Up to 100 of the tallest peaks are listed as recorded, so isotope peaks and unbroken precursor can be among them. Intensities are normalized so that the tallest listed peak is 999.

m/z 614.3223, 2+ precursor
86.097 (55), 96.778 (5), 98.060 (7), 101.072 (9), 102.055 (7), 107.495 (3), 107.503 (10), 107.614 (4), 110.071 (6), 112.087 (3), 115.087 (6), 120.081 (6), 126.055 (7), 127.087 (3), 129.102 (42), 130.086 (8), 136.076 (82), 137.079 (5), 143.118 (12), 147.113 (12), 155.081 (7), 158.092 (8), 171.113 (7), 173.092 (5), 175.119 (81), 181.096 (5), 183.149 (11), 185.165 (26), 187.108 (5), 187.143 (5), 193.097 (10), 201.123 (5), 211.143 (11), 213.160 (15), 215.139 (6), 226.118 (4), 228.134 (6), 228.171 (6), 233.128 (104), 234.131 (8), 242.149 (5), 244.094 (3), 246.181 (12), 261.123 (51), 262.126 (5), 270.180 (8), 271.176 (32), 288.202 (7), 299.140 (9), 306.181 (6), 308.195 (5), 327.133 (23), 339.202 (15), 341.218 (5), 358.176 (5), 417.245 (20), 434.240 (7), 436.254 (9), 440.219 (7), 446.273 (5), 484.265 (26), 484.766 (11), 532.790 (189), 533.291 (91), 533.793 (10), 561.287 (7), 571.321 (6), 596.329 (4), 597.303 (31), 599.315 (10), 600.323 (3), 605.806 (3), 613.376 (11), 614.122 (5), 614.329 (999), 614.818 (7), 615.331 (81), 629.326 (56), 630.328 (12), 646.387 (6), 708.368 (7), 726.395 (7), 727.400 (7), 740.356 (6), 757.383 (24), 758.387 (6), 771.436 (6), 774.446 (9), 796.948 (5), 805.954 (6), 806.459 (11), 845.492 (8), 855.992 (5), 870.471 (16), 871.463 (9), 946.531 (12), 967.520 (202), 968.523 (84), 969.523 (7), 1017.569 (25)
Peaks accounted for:
mz,ion
175.12,y1
417.25,y3
629.33,y5
757.38,y6
870.47,y7
967.52,y8
484.27,y8^2
532.79,y9^2
261.12,b2
358.18,b3
599.32,b5
158.09,y1-NH3
740.36,y6-NH3
233.13,a2
571.32,a5
605.81,precursor-NH3^2
614.33,precursor^2
183.15,internal-PL-CO
211.14,internal-PL
226.12,internal-QP
242.15,internal-LQ
308.20,internal-PPL
339.20,internal-PLQ
436.25,internal-PPLQ
86.10,immonium L/I
101.07,immonium Q
102.06,immonium E
112.09,immonium R-NH3
136.08,immonium Y
137.08,immonium Y+i
234.13,a2+i
262.13,b2+i
484.77,y8^2+i
533.29,y9^2+i
533.79,y9^2+2i
600.32,b5+i
630.33,y5+i
758.39,y6+i
871.46,y7+i
968.52,y8+i
969.52,y8+2i
What it could be: {"YPPLQPDIER": "almost certain"}
PTMs: none
Chemical formula: C56H86N14O17
Monoisotopic mass: 1226.6295 Da
Mass error: +0.4 ppm
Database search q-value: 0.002

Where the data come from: Cleavage enzyme: trypsin. Run on Q Exactive, fragmented with HCD.